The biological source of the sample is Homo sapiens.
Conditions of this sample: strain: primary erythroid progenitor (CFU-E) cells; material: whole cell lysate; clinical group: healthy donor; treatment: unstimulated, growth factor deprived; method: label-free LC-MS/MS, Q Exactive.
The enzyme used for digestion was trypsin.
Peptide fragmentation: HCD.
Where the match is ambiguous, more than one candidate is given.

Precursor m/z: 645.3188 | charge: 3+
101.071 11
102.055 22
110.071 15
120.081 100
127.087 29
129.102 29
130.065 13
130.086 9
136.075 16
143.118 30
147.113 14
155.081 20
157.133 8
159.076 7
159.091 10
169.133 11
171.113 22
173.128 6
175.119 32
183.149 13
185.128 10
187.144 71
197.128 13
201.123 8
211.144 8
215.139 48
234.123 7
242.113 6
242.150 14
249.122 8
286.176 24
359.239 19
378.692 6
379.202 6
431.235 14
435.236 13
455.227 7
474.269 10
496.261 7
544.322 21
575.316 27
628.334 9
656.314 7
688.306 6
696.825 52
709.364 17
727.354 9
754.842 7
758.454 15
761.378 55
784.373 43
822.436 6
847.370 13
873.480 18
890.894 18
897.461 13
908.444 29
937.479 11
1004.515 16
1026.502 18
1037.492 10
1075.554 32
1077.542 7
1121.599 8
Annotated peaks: {"175.119": "y1", "359.239": "y3", "474.269": "y4", "575.316": "y5", "761.378": "y7", "908.444": "y8", "1037.492": "y9", "242.150": "b2", "379.202": "b3", "727.354": "b7", "784.373": "b8", "897.461": "b9", "1026.502": "b10", "628.334": "y6-18", "101.071": "immonium Q", "102.055": "immonium E", "110.071": "immonium H", "120.081": "immonium F"}
Assignment: IQHGSGFGIEFN[Deamidated]ATDALR
Match confidence: 0.99
Mods: deamidation on N12; Molecular formula: C85H128N24O28; Calculated monoisotopic mass: 1932.9330 Da; Precursor error: +0.8 ppm; Protein match: TIP41-like protein (TIPRL, O75663); Residues: 57-74; Organism: Homo sapiens; Neutral mass: 1932.935 Da; Order not shown by the fragments: I1-Q2, G4-F7, N12-A13, A16-L17